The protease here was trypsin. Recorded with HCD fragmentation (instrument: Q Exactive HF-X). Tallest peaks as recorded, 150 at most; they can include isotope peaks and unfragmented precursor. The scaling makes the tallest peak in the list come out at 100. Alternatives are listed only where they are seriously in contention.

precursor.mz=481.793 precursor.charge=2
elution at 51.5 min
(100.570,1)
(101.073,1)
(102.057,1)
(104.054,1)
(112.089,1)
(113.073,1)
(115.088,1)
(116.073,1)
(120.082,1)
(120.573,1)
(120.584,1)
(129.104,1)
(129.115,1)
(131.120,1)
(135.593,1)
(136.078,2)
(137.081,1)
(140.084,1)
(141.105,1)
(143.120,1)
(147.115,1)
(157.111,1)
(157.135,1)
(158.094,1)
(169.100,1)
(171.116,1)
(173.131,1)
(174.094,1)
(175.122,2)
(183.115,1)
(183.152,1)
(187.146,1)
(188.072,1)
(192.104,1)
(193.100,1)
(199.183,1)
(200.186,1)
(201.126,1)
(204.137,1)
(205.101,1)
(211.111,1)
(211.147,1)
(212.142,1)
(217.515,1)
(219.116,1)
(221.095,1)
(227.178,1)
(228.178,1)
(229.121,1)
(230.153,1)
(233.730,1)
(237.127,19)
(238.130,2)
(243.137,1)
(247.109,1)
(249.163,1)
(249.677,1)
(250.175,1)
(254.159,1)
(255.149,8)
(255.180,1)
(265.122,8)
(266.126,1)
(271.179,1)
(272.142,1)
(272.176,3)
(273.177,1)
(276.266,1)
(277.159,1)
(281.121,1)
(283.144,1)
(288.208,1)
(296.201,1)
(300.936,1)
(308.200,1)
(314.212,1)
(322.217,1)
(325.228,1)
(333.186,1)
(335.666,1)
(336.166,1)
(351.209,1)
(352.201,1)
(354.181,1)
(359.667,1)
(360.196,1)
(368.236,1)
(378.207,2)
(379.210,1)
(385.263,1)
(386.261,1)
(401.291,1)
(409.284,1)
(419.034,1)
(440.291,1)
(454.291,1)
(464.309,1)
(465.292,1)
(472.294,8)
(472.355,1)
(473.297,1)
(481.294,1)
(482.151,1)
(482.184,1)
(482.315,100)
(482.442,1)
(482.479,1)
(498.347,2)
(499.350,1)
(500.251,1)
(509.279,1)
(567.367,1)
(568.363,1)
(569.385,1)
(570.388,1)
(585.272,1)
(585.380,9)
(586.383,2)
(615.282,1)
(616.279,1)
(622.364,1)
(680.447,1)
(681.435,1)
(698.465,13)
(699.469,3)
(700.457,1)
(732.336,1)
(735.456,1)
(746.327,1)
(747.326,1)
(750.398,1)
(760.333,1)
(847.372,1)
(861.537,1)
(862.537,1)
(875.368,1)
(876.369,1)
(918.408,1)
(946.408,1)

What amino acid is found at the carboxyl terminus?
R, that is, arginine.

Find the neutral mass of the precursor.
Subtract 1.00728 from the m/z and multiply the result by 2: 961.571 Da.

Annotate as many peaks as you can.
175.122 y1 +R, 272.176 y2 +P, 385.263 y3 +L, 472.294 y4 +S, 585.380 y5 +L, 698.465 y6 +L, 861.537 y7 +Y, 265.122 b2 +TY, 378.207 b3 +L, 157.111 y1-H2O, 158.094 y1-NH3, 255.149 y2-NH3, 368.236 y3-NH3, 567.367 y5-H2O, 681.435 y6-NH3, 247.109 b2-H2O, 360.196 b3-H2O, 237.127 a2, 173.131 int LS-CO, 183.115 int LS-H2O, 183.152 int LP-CO, 199.183 int LL-CO, 201.126 int LS, 211.147 int LP, 227.178 int LL, 249.163 int YL-CO, 277.159 int YL, 296.201 int LLS-H2O, 314.212 int LLS, 112.089 R-NH3 immonium, 129.115 R immonium, 136.078 Y immonium, 137.081 Y immonium iso1, 200.186 int LL-CO iso1, 238.130 a2 iso1, 266.126 b2 iso1, 273.177 y2 iso1, 379.210 b3 iso1, 473.297 y4 iso1, 586.383 y5 iso1, 699.469 y6 iso1, 862.537 y7 iso1

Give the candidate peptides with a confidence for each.
- TYLLSLPR: 99%
Probably co-isolated: DLRDDMEAPLLR, charge 3, m/z 481.92; its peaks: 229.121 b2, 288.208 y2, 401.291 y3, 498.347 y4, 500.251 b4, 569.385 y5, 615.282 b5, 746.327 b6, 875.368 b7, 946.408 b8